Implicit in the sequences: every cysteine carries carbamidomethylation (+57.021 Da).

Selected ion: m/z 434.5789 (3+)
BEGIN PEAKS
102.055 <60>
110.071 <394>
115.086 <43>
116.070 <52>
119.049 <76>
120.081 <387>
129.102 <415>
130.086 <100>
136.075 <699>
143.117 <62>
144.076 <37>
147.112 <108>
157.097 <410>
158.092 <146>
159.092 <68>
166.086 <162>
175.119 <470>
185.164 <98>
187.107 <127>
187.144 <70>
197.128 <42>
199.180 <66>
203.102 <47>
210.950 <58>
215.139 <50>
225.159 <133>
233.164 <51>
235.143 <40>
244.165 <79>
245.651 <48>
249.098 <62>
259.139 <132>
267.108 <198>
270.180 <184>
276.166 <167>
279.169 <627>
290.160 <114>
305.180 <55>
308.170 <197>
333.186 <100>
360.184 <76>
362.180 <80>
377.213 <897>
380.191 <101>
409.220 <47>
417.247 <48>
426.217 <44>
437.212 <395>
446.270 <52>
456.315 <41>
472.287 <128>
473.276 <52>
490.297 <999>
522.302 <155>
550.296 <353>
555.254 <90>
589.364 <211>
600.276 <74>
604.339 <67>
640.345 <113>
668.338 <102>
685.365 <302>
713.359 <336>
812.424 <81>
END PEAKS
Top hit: GLHELYVLTTR
Reliability: about even, 50%
Alternatives: GIHELYVLTTR (about even, 50%)
Observed mass: 1300.715 Da
Peak assignments under the best match:
BEGIN PEAKS
102.055 <60> [imm. E]
110.071 <394> [imm. H]
115.086 <43> [none]
116.070 <52> [none]
119.049 <76> [none]
120.081 <387> [none]
129.102 <415> [none]
130.086 <100> [none]
136.075 <699> [imm. Y]
143.117 <62> [a2+]
144.076 <37> [none]
147.112 <108> [none]
157.097 <410> [none]
158.092 <146> [y1-NH3+]
159.092 <68> [none]
166.086 <162> [none]
175.119 <470> [y1+]
185.164 <98> [none]
187.107 <127> [none]
187.144 <70> [int(LT-CO)]
197.128 <42> [int(LT-H2O)]
199.180 <66> [none]
203.102 <47> [int(TT)]
210.950 <58> [none]
215.139 <50> [int(LT)]
225.159 <133> [none]
233.164 <51> [none]
235.143 <40> [none]
244.165 <79> [none]
245.651 <48> [y4++]
249.098 <62> [int(HE-H2O)]
259.139 <132> [y2-NH3+]
267.108 <198> [int(HE)]
270.180 <184> [none]
276.166 <167> [y2+]
279.169 <627> [none]
290.160 <114> [b3-H2O+]
305.180 <55> [none]
308.170 <197> [b3+]
333.186 <100> [none]
360.184 <76> [y3-NH3+]
362.180 <80> [int(LHE-H2O)]
377.213 <897> [y3+]
380.191 <101> [int(LHE)]
409.220 <47> [a4+]
417.247 <48> [none]
426.217 <44> [none]
437.212 <395> [b4+]
446.270 <52> [none]
456.315 <41> [none]
472.287 <128> [y4-H2O+]
473.276 <52> [none]
490.297 <999> [y4+]
522.302 <155> [a5+]
550.296 <353> [b5+]
555.254 <90> [none]
589.364 <211> [y5+]
600.276 <74> [none]
604.339 <67> [none]
640.345 <113> [none]
668.338 <102> [none]
685.365 <302> [a6+]
713.359 <336> [b6+]
812.424 <81> [b7+]
END PEAKS

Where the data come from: The proteins underwent trypsin digestion. The mass spectrometer used for acquisition was Q Exactive. Processing: isotope clusters collapsed and converted to charge 1; other peaks left as measured.